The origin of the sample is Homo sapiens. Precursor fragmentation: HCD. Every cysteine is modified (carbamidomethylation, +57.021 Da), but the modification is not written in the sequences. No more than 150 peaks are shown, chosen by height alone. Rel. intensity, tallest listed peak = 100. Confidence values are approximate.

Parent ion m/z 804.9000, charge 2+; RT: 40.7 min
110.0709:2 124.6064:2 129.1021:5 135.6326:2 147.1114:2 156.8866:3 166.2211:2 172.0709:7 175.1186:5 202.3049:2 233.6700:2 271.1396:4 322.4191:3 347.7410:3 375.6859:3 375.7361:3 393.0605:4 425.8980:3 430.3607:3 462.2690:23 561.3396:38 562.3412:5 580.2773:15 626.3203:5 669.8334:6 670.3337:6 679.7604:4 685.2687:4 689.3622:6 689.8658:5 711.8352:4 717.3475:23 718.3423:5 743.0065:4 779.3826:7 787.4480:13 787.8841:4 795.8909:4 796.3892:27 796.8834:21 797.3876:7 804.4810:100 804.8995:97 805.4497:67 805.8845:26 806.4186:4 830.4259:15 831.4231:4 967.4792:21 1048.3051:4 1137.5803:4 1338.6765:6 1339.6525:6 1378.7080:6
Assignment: NGVSNGLHLHSNGFR
Chance of being right: 99%
Lower-ranked matches: none found
Mods: none
Monoisotopic mass: 1607.7917 Da
Backbone bonds with an ion: 9 of 14
Neutral mass: 1607.785 Da
Annotated peaks: 175.1186 -> y1 | 580.2773 -> y5 | 717.3475 -> y6 | 830.4259 -> y7 | 967.4792 -> y8 | 1137.5803 -> y10 | 626.3203 -> y11++ | 1338.6765 -> y12 | 669.8334 -> y12++ | 172.0709 -> b2 | 271.1396 -> b3 | 779.3826 -> b8 | 795.8909 -> p-H2O++ | 796.3892 -> p-NH3++ | 804.8995 -> p++ | 110.0709 -> H immonium | 670.3337 -> y12++ isotope | 831.4231 -> y7 isotope